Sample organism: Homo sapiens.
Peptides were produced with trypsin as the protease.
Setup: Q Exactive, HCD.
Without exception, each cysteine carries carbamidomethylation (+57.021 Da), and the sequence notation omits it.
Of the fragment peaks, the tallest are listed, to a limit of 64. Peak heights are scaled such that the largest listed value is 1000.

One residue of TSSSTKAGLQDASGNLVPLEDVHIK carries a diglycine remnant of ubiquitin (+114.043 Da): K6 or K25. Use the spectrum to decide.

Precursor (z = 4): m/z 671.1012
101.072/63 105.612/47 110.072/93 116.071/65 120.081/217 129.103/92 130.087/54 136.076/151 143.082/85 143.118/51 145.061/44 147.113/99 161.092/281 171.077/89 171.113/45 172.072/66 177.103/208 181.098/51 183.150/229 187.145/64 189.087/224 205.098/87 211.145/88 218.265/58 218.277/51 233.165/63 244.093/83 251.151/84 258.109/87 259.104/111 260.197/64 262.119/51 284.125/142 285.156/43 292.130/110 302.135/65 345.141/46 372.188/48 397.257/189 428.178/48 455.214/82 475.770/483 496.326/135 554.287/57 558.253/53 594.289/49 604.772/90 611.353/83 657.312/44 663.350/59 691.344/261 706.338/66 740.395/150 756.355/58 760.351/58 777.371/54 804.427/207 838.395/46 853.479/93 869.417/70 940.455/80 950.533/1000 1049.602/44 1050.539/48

The modification must be on K6, not on K25, to fit y3+ at 397.257, y8++ at 475.770 and y8+ at 950.533. The modification is on K6: TSSSTK(gg)AGLQDASGNLVPLEDVHIK.

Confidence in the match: 0.99
Peak labels: imm Q 101.072, imm H 110.072, y1-H2O+ 129.103, y1-NH3+ 130.087, internal GL-CO 143.118, internal SG 145.061, y1+ 147.113, a2+ 161.092, b2-H2O+ 171.077, internal GL 171.113, internal GN 172.072, internal PL-CO 183.150, b2+ 189.087, internal PL 211.145, internal QD 244.093, internal HI 251.151, b3-H2O+ 258.109, internal SGN 259.104, y2+ 260.197, internal GNL 285.156, b4-H2O+ 345.141, internal SGNL 372.188, y3+ 397.257, internal PLED 455.214, y8++ 475.770, y4+ 496.326, internal PLEDV 554.287, y5+ 611.353, internal PLEDVH 691.344, b6+ 706.338, y6+ 740.395, b15++ 760.351, b7+ 777.371, y7+ 853.479, y8+ 950.533, y9+ 1049.602